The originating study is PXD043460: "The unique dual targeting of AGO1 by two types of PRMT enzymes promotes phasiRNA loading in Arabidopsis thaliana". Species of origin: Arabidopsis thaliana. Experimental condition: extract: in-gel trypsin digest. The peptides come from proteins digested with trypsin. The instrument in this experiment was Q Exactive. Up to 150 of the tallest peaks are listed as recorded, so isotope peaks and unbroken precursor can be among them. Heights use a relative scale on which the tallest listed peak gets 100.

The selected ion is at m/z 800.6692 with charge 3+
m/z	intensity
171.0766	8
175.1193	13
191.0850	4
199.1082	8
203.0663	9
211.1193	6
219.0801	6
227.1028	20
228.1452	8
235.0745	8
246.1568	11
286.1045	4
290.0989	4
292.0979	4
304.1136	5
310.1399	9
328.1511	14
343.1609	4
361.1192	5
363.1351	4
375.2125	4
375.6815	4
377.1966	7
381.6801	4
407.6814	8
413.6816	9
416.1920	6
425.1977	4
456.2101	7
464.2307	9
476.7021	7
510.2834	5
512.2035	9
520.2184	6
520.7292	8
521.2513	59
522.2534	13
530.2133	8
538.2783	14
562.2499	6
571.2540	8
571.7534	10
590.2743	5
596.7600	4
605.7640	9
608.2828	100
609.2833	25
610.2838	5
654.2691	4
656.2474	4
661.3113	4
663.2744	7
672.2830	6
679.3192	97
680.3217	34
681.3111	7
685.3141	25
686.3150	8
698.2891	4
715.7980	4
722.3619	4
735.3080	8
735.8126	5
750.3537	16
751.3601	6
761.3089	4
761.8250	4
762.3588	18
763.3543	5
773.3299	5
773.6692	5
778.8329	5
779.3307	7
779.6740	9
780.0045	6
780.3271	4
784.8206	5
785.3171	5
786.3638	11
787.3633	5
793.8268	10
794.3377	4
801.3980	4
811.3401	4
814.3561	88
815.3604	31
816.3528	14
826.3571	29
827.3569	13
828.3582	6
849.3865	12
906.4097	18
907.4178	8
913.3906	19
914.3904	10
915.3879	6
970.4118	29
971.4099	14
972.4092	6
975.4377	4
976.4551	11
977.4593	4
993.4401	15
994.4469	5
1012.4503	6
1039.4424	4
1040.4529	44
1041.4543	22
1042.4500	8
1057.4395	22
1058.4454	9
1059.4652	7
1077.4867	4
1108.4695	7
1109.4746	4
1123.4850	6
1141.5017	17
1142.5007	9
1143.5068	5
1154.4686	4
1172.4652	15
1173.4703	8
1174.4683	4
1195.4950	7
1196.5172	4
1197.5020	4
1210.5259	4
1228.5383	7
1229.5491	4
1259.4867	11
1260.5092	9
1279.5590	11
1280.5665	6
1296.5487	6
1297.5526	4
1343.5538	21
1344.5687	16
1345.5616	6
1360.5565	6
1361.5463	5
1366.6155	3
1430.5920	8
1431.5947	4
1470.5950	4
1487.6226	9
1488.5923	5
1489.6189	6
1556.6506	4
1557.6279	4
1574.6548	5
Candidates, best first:
  ARFYM[Oxidation]EPETSDSGSM[Oxidation]ASGSMAR: secure
Modified residues: oxidation on M5 and oxidation on M15 | Molecular formula: C96H150N28O38S3 | Bond coverage: 20 of 21
Peak annotations:
| m/z | ion |
|---|---|
| 175.1193 | y(1) |
| 246.1568 | y(2) |
| 377.1966 | y(3) |
| 464.2307 | y(4) |
| 521.2513 | y(5) |
| 608.2828 | y(6) |
| 679.3192 | y(7) |
| 826.3571 | y(8) |
| 413.6816 | y(8)++ |
| 913.3906 | y(9) |
| 970.4118 | y(10) |
| 1057.4395 | y(11) |
| 1172.4652 | y(12) |
| 1360.5565 | y(14) |
| 793.8268 | y(16)++ |
| 228.1452 | b(2) |
| 375.2125 | b(3) |
| 538.2783 | b(4) |
| 685.3141 | b(5) |
| 343.1609 | b(5)++ |
| 814.3561 | b(6) |
| 407.6814 | b(6)++ |
| 456.2101 | b(7)++ |
| 1040.4529 | b(8) |
| 520.7292 | b(8)++ |
| 1141.5017 | b(9) |
| 571.2540 | b(9)++ |
| 1228.5383 | b(10) |
| 1343.5538 | b(11) |
| 672.2830 | b(11)++ |
| 1430.5920 | b(12) |
| 715.7980 | b(12)++ |
| 1487.6226 | b(13) |
| 1574.6548 | b(14) |
| 590.2743 | y(6)-H2O |
| 661.3113 | y(7)-H2O |
| 762.3588 | y(8)-CH4SO |
| 381.6801 | y(8)-CH4SO++ |
| 849.3865 | y(9)-CH4SO |
| 906.4097 | y(10)-CH4SO |
| 476.7021 | y(10)-H2O++ |
| 993.4401 | y(11)-CH4SO |
| 1039.4424 | y(11)-H2O |
| 520.2184 | y(11)-H2O++ |
| 1108.4695 | y(12)-CH4SO |
| 1154.4686 | y(12)-H2O |
| 1296.5487 | y(14)-CH4SO |
| 761.8250 | y(16)-CH4SO++ |
| 784.8206 | y(16)-H2O++ |
| 211.1193 | b(2)-NH3 |
| 750.3537 | b(6)-CH4SO |
| 976.4551 | b(8)-CH4SO |
| 1123.4850 | b(9)-H2O |
| 562.2499 | b(9)-H2O++ |
| 1210.5259 | b(10)-H2O |
| 605.7640 | b(10)-H2O++ |
| 1279.5590 | b(11)-CH4SO |
| 663.2744 | b(11)-H2O++ |
| 1470.5950 | b(13)-NH3 |
| 735.3080 | b(13)-H2O++ |
| 1556.6506 | b(14)-H2O |
| 1557.6279 | b(14)-NH3 |
| 510.2834 | a(4) |
| 786.3638 | a(6) |
| 191.0850 | int. M[Oxidation]A-CO |
| 199.1082 | int. EP-CO |
| 203.0663 | int. SD |
| 219.0801 | int. M[Oxidation]A |
| 227.1028 | int. EP |
| 235.0745 | int. SM[Oxidation] |
| 286.1045 | int. TSD-H2O |
| 290.0989 | int. SDS |
| 292.0979 | int. GSM[Oxidation] |
| 304.1136 | int. TSD |
| 310.1399 | int. PET-H2O |
| 328.1511 | int. PET |
| 363.1351 | int. GSM[Oxidation]A |
| 530.2133 | int. PETSD |
| 522.2534 | y(5) iso1 |
| 571.7534 | b(9)++ iso1 |
| 609.2833 | y(6) iso1 |
| 610.2838 | y(6) iso2 |
| 680.3217 | y(7) iso1 |
| 686.3150 | b(5) iso1 |
| 735.8126 | b(13)-H2O++ iso1 |
| 751.3601 | b(6)-CH4SO iso1 |
| 785.3171 | y(16)-H2O++ iso1 |
| 787.3633 | a(6) iso1 |
| 815.3604 | b(6) iso1 |
| 827.3569 | y(8) iso1 |
| 828.3582 | y(8) iso2 |
| 907.4178 | y(10)-CH4SO iso1 |
| 914.3904 | y(9) iso1 |
| 915.3879 | y(9) iso2 |
| 971.4099 | y(10) iso1 |
| 972.4092 | y(10) iso2 |
| 977.4593 | b(8)-CH4SO iso1 |
| 994.4469 | y(11)-CH4SO iso1 |
| 1041.4543 | b(8) iso1 |
| 1042.4500 | b(8) iso2 |
| 1058.4454 | y(11) iso1 |
| 1109.4746 | y(12)-CH4SO iso1 |
| 1142.5007 | b(9) iso1 |
| 1143.5068 | b(9) iso2 |
| 1173.4703 | y(12) iso1 |
| 1174.4683 | y(12) iso2 |
| 1229.5491 | b(10) iso1 |
| 1280.5665 | b(11)-CH4SO iso1 |
| 1297.5526 | y(14)-CH4SO iso1 |
| 1344.5687 | b(11) iso1 |
| 1345.5616 | b(11) iso2 |
| 1431.5947 | b(12) iso1 |